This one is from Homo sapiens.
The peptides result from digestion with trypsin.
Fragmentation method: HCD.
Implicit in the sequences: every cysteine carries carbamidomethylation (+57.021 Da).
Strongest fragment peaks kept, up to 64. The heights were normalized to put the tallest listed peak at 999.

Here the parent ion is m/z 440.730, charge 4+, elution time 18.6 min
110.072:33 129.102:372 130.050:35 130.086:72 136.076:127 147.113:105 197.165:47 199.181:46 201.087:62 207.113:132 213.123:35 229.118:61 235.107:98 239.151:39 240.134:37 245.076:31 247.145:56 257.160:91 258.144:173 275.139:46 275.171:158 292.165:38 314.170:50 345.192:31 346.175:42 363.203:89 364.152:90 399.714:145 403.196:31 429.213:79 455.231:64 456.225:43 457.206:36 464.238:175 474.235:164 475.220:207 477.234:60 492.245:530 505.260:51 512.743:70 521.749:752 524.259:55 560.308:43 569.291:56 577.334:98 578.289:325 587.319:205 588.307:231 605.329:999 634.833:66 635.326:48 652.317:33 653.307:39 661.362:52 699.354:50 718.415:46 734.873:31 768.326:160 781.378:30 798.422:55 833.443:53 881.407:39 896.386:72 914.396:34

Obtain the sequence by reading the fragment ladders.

The precursor at m/z 440.730, charge 4+, has a neutral mass of 1758.891 Da.

Stepping through the y ions from the C-terminus, beginning from water plus a proton (19.018):
y1 147.113: +128.095 = K
y2 275.171: +128.058 = Q
y4 505.260: +230.089 = a gap consistent with E + T, or M + V
y5 661.362: +156.102 = R
y6 798.422: +137.060 = H
The last y ion falls 961.48 short of MH+, which corresponds to residues not identified by this step

b ladder, starting at 1.007 for a proton, read from the N-terminus:
b2 292.165: +291.158 = a gap consistent with K + Y
b3 363.203: +71.038 = A
b4 492.245: +129.042 = E
b5 605.329: +113.084 = L/I
b6 718.415: +113.086 = L/I
b7 833.443: +115.028 = D

Given the precursor mass, the b ion at 833.443 and the y ion at 798.422 break bonds that are 129.04 apart: E

So far the sequence reads <291.158>AELLDEHR<230.089>QK, with masses in place of the unread parts. L stands for leucine or isoleucine, which have the same mass.

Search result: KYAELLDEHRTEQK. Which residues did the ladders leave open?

- KY: calculated 291.158, observed 291.158
- TE: calculated 230.090, observed 230.089
Whole peptide: calculated 1758.890 Da, measured 1758.891.

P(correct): 0.99
Annotated peaks: [(147.113, "y1"), (275.171, "y2"), (505.260, "y4"), (661.362, "y5"), (798.422, "y6"), (399.714, "y6 2+"), (464.238, "y7 2+"), (521.749, "y8 2+"), (578.289, "y9 2+"), (634.833, "y10 2+"), (699.354, "y11 2+"), (734.873, "y12 2+"), (292.165, "b2"), (363.203, "b3"), (492.245, "b4"), (605.329, "b5"), (718.415, "b6"), (833.443, "b7"), (129.102, "y1-H2O"), (130.086, "y1-NH3"), (257.160, "y2-H2O"), (258.144, "y2-NH3"), (455.231, "y7-H2O 2+"), (512.743, "y8-H2O 2+"), (569.291, "y9-H2O 2+"), (275.139, "b2-NH3"), (345.192, "b3-H2O"), (346.175, "b3-NH3"), (474.235, "b4-H2O"), (475.220, "b4-NH3"), (587.319, "b5-H2O"), (588.307, "b5-NH3"), (577.334, "a5"), (201.087, "int AE"), (207.113, "int YA-CO"), (229.118, "int LD"), (235.107, "int YA"), (245.076, "int DE"), (314.170, "int AEL"), (364.152, "int YAE"), (477.234, "int YAEL"), (524.259, "int EHRT"), (110.072, "imm H"), (136.076, "imm Y")]